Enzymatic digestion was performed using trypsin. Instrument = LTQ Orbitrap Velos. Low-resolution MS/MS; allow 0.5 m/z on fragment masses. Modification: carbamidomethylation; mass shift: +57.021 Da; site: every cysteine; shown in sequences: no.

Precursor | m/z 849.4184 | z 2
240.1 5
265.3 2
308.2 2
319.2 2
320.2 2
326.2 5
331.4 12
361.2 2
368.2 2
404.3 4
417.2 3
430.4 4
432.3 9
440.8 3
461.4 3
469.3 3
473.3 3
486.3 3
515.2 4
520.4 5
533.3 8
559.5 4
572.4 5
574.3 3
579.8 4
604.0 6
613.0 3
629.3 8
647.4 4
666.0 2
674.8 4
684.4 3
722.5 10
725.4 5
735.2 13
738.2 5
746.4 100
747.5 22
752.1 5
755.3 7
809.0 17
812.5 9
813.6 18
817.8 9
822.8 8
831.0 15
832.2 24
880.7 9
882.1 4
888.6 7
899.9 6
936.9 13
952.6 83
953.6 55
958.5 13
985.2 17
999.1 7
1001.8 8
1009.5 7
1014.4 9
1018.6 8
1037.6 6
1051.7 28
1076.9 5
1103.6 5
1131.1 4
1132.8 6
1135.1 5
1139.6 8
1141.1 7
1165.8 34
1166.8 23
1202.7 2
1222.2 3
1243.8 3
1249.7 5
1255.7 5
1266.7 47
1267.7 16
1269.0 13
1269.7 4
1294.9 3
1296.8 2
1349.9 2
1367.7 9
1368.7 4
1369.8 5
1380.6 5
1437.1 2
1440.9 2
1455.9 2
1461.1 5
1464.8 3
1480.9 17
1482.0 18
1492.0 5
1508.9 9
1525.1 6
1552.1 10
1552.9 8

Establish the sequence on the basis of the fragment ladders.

The uncharged mass of the precursor at m/z 849.4184 (2+) is 1696.822 Da.

Stepping through the y ions from the C-terminus, beginning from water plus a proton (19.018):
y? 331.4: +312.4 = tentatively R + R
y? 430.4: +99.0 = V
y? 559.5: +129.1 = E
y? 722.5: +163.0 = Y
y? 952.6: +230.1 = tentatively D + D, or E + T, or M + V, order unknown
y? 1051.7: +99.1 = V
y? 1165.8: +114.1 = N
y? 1266.7: +100.9 = T
y? 1508.9: +242.2 = tentatively E + L/I, or K/Q + N, order unknown
Going from the last y ion to the whole peptide (MH+): 188.9 = a stretch of undetermined residues

b series, reading in from the N-terminus, initial value a proton (1.007):
b? 319.2: +318.2 = a stretch of undetermined residues
b? 432.3: +113.1 = L/I
b? 533.3: +101.0 = T
b? 647.4: +114.1 = N
b? 746.4: +99.0 = V
b? 1139.6: +393.2 = a stretch of undetermined residues
b? 1367.7: +228.1 = tentatively D + L/I, or E + V, or M + P, or N + N, order unknown
b? 1480.9: +113.2 = L/I
From the end of the b ladder to the whole peptide (MH+, less water): 198.9 = tentatively A + K/Q, order unknown

Between the cleavages of b 319.2 and y 1508.9, by the precursor mass: 129.3 = E

That gives <gap 188.9>ELTNV<gap 230.1>YEVL<gap 198.9>; these steps do not settle the rest. Leu and Ile weigh the same, so both are written L.

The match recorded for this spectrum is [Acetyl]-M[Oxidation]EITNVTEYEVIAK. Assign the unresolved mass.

[Acetyl]-M[Oxidation] weighs 189.046, for the gap of 188.9.
TE weighs 230.090, for the gap of 230.1.
AK weighs 199.132, for the gap of 198.9.
The whole peptide comes to 1696.823 Da, against 1696.822 measured.

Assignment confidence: confident
Peak assignments: 746.4 (b6), 952.6 (y8), 953.6 (y8 isotope), 1266.7 (y11), 1165.8 (y10), 1051.7 (y9), 1166.8 (y10 isotope), 747.5 (b6 isotope), 1482.0 (b12 isotope), 1480.9 (b12), 1267.7 (y11 isotope), 958.5 (b8-H2O), 331.4 (y3), 722.5 (y6), 432.3 (b3), 1508.9 (y13), 1367.7 (b11), 629.3 (b5-H2O), 533.3 (b4), 1139.6 (b9), 1492.0 (y13-NH3), 1249.7 (y11-NH3), 1368.7 (b11 isotope), 404.3 (a3), 559.5 (y5), 647.4 (b5), 430.4 (y4), 319.2 (b2)